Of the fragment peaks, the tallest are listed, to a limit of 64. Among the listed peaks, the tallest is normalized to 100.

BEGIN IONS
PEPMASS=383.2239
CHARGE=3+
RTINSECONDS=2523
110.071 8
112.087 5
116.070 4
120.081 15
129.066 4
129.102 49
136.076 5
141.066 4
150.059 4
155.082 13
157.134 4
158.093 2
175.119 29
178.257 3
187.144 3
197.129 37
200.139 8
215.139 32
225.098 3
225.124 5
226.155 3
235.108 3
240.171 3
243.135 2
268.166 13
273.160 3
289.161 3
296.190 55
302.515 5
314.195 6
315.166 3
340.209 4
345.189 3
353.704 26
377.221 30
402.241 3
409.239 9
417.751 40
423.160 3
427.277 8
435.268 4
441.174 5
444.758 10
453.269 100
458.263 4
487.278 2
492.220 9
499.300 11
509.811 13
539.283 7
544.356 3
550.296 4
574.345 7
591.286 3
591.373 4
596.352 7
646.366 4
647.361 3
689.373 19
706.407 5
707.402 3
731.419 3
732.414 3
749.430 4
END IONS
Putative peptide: ELAKDFIRR
ID confidence: almost certain, 99%
Modified residues: none; Molecular formula: C51H86N16O14; Error: -0.9 ppm; Organism: Homo sapiens; Measured neutral mass: 1146.650 Da; Residues whose order the peaks leave open: F6-R8
Identified fragments: y7²⁺ (453.269), y4²⁺ (296.190), y6²⁺ (417.751), a2 (215.139), parent-H2O³⁺ (377.221), y1 (175.119), y5²⁺ (353.704), y5-NH3 (689.373), imm(F) (120.081), y8²⁺ (509.811), y7-NH3²⁺ (444.758), y6-NH3²⁺ (409.239), y3-NH3 (427.277), int AK (200.139), b5-H2O (539.283), y4-NH3 (574.345), y2-NH3 (314.195), y7³⁺ (302.515), imm(R-NH3) (112.087), b2-H2O (225.124), y4 (591.373), y8³⁺ (340.209), int AKD (315.166), y5-NH3²⁺ (345.189), b2 (243.135), b8²⁺ (487.278), y1-NH3 (158.093)

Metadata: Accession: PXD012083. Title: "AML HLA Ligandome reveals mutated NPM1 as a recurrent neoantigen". Species of origin: Homo sapiens. Sample details: clinical group: acute myeloid leukemia; extract: HLA-bound peptides (immunoprecipitation). No protease was added before measurement. Fragmented by HCD.